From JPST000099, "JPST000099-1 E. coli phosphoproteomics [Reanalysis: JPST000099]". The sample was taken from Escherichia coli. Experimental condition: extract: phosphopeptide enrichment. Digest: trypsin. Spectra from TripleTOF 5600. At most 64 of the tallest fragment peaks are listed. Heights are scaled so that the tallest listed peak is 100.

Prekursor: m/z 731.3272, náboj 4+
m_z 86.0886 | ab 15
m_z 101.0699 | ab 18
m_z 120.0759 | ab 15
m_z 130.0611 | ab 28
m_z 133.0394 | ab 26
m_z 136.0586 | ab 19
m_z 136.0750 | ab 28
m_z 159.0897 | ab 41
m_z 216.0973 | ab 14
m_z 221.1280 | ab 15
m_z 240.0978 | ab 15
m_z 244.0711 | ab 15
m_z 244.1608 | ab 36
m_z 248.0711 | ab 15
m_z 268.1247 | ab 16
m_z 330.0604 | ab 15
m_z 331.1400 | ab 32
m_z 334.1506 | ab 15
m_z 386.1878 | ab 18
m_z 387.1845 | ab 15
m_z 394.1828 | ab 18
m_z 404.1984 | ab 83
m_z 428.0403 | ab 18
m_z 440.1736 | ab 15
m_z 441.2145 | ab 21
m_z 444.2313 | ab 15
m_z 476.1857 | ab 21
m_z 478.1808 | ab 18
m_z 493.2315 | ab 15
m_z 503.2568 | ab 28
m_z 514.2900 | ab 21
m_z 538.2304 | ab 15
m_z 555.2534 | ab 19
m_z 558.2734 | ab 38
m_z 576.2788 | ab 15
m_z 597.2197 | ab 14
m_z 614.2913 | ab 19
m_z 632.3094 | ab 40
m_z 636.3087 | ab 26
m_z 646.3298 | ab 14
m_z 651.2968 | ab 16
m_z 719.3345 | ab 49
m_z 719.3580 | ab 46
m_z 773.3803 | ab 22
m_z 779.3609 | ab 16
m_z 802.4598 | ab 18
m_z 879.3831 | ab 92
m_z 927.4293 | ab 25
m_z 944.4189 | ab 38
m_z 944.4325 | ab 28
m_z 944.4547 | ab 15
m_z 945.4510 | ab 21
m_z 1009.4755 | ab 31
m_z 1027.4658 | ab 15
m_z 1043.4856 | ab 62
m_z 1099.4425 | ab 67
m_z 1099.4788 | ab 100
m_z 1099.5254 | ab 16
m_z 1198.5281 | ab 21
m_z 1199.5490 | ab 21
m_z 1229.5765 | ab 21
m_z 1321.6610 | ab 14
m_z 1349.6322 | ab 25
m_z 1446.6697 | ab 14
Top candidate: MAQLNSQNGVWSC[Carbamidomethyl]TFVGYC[Carbamidomethyl]SEVC[Carbamidomethyl]PK [0.99]
Mods: carbamidomethylation on C13, carbamidomethylation on C19 and carbamidomethylation on C23; Theoretical neutral mass: 2921.2605 Da; Error: +6.6 ppm; Matched intensity: 46%; Backbone bonds with an ion: 14 of 24; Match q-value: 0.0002; From protein: Fumarate reductase iron-sulfur subunit (frdB, P0AC49); Neutral mass: 2921.280 Da
Assignments: 101.07 imm. Q, 136.08 imm. Y, 159.09 imm. W, 216.10 internal SQ, 244.16 y2, 248.07 internal SC[Carbamidomethyl], 331.14 b3, 386.19 y3-H2O, 404.20 y3, 444.23 b4, 503.26 y4, 558.27 b5, 614.29 y5-H2O, 632.31 y5, 719.33 y6, 879.38 y7, 944.42 b9, 1043.49 b10, 1099.44 y9, 1198.53 y10, 1229.58 b11